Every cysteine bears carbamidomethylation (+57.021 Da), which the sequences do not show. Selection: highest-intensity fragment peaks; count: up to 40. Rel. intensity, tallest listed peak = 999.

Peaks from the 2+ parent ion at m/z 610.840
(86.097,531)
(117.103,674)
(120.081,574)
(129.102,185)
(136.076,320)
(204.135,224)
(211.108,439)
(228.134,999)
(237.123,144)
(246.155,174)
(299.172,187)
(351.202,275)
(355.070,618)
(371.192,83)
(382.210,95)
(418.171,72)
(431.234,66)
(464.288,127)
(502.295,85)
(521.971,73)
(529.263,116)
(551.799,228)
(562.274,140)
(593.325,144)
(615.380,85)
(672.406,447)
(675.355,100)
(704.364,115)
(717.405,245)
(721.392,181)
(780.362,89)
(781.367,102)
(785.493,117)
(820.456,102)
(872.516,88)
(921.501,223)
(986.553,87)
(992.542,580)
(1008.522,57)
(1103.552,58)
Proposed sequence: FSNSIGLVVER 0.90
Formula: C54H89N15O17
Theoretical neutral mass: 1219.6561 Da
Intensity explained: 23%
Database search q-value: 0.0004
From protein: 3-hydroxyanthranilate 3,4-dioxygenase (haao-1, Q19341)
Species: Caenorhabditis elegans
Stretches of unproven order: F1-S2, V8-R11
Marked peaks: 86.097: Imm-L/I; 120.081: Imm-F; 418.171: b4-18; 502.295: y4; 615.380: y5; 672.406: y6; 785.493: y7; 872.516: y8; 986.553: y9
Further peaks fit a co-eluting peptide: VQATVQEIFGK, 2+, precursor 610.34. Ions: 204.135: y2; 228.134: b2; 299.172: b3; 351.202: y3; 464.288: y4; 593.325: y5; 820.456: y7; 921.501: y8; 992.542: y9

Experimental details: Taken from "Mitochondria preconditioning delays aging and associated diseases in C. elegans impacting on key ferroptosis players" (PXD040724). Source organism: Caenorhabditis elegans. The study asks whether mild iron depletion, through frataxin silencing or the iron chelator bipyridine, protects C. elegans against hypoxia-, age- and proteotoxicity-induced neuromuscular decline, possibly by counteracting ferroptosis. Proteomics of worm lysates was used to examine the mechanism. Sample conditions: material: whole worms; extract: tryptic digest of worm lysate. Proteins were digested with trypsin. What were the spectra measured on? Q Exactive.